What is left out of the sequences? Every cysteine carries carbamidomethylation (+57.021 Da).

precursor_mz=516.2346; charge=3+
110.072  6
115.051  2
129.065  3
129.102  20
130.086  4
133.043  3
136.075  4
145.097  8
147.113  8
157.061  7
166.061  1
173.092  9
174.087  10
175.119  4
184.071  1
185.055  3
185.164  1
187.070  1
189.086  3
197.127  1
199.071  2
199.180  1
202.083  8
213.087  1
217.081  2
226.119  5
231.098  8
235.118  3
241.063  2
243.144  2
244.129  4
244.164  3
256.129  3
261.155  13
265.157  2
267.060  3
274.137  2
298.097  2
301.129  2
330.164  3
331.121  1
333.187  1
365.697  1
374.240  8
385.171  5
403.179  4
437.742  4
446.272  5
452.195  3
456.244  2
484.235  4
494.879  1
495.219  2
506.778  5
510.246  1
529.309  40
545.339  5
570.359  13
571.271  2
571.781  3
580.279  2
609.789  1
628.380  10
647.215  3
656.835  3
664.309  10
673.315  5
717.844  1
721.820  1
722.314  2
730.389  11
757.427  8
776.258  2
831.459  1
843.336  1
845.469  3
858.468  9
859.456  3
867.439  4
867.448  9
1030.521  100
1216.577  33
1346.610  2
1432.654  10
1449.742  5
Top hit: NSEGEYHCPVLNK
Assignment confidence: 99%
Elemental formula: C65H99N19O23S; Calculated monoisotopic mass: 1545.6882 Da; Error: -4.0 ppm; Intensity explained: 59%; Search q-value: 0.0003; Measured neutral mass: 1545.682 Da; Residues whose order the peaks leave open: P9-V10
Annotated peaks: 110.072 is immonium H | 129.102 is y1-H2O | 130.086 is y1-NH3 | 133.043 is immonium C(cam) | 136.075 is immonium Y | 147.113 is y1 | 174.087 is a2 | 184.071 is b2-H2O | 185.055 is b2-NH3 | 187.070 is internal EG | 189.086 is internal SE-CO | 197.127 is internal PV | 199.071 is internal SE-H2O | 202.083 is b2 | 217.081 is internal SE | 243.144 is y2-H2O | 244.129 is y2-NH3 | 261.155 is y2 | 298.097 is internal HC | 301.129 is internal YH | 331.121 is b3 | 365.697 is y6(2+) | 374.240 is y3 | 570.359 is y5 | 571.271 is y9-H2O(2+) | 580.279 is y9(2+) | 664.309 is y11-H2O(2+) | 673.315 is y11(2+) | 730.389 is y6 | 867.448 is y7 | 1030.521 is y8 | 1216.577 is y10 | 1432.654 is y12

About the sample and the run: The origin of the sample is Arabidopsis thaliana. Sample details: strain: Col-0; material: root; treatment: biotin 150 µM, 1 h; extract: streptavidin pull-down of biotinylated proteins. The proteins had been digested by trypsin. Tandem mass spectra were obtained on Q Exactive HF. Fragment peaks have been charge-reduced to 1+ wherever their charge could be determined.